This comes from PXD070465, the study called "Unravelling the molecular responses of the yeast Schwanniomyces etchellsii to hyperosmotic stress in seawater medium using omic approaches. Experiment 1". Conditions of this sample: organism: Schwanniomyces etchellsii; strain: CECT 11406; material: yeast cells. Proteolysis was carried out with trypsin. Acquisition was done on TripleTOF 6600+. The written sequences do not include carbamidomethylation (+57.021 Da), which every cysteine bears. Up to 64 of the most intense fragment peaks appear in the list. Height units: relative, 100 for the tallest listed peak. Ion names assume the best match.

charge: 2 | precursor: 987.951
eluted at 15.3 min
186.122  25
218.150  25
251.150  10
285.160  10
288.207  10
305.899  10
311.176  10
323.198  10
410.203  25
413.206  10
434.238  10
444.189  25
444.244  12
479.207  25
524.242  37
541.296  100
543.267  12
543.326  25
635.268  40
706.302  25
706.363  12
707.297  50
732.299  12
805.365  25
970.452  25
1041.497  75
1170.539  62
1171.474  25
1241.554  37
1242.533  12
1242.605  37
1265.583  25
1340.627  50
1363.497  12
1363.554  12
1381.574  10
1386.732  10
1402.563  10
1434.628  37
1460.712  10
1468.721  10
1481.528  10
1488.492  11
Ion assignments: y2 = 218.150, y4 = 444.244, y5 = 541.296, y9 = 970.452, y10 = 1041.497, y11 = 1170.539, y12 = 1241.554, y13 = 1340.627, b5 = 635.268, b7 = 805.365, b12 = 1363.554, b13 = 1434.628
Rank 1: YVDEQVAEAENDAPPEAK 0.99
Molecular formula: C84H127N21O34; Calculated monoisotopic mass: 1973.8854 Da; Share of listed intensity explained: 48%; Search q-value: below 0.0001; Measured neutral mass: 1973.887 Da; Residues whose order the peaks leave open: Y1-Q5, E10-D12, P15-E16, A17-K18